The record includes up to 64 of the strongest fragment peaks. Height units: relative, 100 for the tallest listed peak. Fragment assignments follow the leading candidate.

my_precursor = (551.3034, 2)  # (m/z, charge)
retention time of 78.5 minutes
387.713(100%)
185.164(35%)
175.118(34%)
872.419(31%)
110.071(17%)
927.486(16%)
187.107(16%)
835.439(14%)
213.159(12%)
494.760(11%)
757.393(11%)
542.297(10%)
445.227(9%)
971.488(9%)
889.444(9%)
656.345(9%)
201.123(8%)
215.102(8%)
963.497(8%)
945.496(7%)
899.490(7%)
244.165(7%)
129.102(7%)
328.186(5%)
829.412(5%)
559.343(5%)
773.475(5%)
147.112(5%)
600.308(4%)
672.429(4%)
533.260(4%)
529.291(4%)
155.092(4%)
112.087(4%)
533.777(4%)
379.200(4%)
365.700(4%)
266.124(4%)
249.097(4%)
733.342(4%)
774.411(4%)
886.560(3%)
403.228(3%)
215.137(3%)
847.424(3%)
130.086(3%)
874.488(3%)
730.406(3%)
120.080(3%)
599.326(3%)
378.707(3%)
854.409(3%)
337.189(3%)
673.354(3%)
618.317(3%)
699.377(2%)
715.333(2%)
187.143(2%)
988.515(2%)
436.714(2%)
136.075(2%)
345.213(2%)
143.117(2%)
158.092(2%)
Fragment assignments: immonium R-17 112.09, y1-17 158.09, y1 175.12, a2 185.16, internal VD-28 187.11, b2 213.16, internal VD 215.10, b3 328.19, y6(2+) 337.19, y7-18(2+) 378.71, y7-17(2+) 379.20, y7(2+) 387.71, y3 403.23, y8-17(2+) 436.71, y8(2+) 445.23, y9(2+) 494.76, prec-18(2+) 542.30, y5-17 599.33, y6-17 656.35, b7 699.38, y7-17 757.39, y8-17 872.42, y8 889.44, a9 899.49, b9 927.49, y9-17 971.49, y9 988.52
Call: IVDTGGRVER - high
Mods: none | Chemical formula: C45H80N16O16 | Calculated monoisotopic mass: 1100.5938 Da | Mass error: -1.4 ppm | Matched intensity: 68% | Protein match: Large ribosomal subunit protein bL31 (rpmE, Q9KNQ2) | Location: 51-60 | Species: Vibrio cholerae | Residues the ladder does not order: G5-R7, V8-E9

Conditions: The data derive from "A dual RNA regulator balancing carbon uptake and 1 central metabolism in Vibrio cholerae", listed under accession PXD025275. Sampled organism(s): Vibrio cholerae O1 biovar El Tor str. N16961. Recorded for this sample: material: cell lysate immunoprecipitate; genotype: wild type with SPA-tagged vcdP over-expression plasmid; treatment: anti-FLAG pull-down; medium: LB; time: mid-log phase. enzyme=trypsin. Mass spectrometer: Q Exactive Plus. Fragmentation method: HCD.